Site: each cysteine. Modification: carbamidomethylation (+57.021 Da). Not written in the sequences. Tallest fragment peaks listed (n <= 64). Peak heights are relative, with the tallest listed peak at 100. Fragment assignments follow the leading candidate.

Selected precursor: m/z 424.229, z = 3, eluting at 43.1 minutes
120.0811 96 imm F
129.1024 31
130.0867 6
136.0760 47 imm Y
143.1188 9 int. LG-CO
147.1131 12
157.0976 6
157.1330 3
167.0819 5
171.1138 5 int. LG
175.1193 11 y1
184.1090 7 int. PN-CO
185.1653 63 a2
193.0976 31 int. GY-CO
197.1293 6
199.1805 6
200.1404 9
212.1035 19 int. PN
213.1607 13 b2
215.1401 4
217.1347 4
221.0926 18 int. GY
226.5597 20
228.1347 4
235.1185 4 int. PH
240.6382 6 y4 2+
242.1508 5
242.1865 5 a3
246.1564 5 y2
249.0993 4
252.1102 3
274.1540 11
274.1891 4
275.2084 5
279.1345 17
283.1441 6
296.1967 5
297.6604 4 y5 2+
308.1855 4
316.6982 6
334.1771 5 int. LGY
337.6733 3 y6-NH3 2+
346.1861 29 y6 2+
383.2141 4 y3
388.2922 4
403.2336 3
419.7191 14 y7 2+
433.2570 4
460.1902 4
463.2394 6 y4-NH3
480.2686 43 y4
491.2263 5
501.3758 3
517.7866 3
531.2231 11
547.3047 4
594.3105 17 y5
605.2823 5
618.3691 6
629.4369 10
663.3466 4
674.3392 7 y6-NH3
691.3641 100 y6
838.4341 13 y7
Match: VLGYFPNPHAR
How sure: 99%
Competing matches: n/a
Modified residues: none | Formula: C60H87N17O14 | Bonds covered: 8 of 10 | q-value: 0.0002 | Source protein: Transcriptional regulator (Ferpe_1811, H9UEC1) | Protein's organism: Fervidobacterium pennivorans | Neutral mass: 1269.665 Da
Likely interfering peptide: SPQM(ox)ALGAIIKK (3+, m/z 424.92): 147.1131 y1, 275.2084 y2, 388.2922 y3, 460.1902 b4, 501.3758 y4, 531.2231 b5, 629.4369 y6

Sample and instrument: The biological source of the sample is Fervidobacterium pennivorans DSM 9078. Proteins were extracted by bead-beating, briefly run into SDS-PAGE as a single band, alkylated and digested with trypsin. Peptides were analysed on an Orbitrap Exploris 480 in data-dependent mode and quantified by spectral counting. The protease used was trypsin. The instrument used was Orbitrap Exploris 480.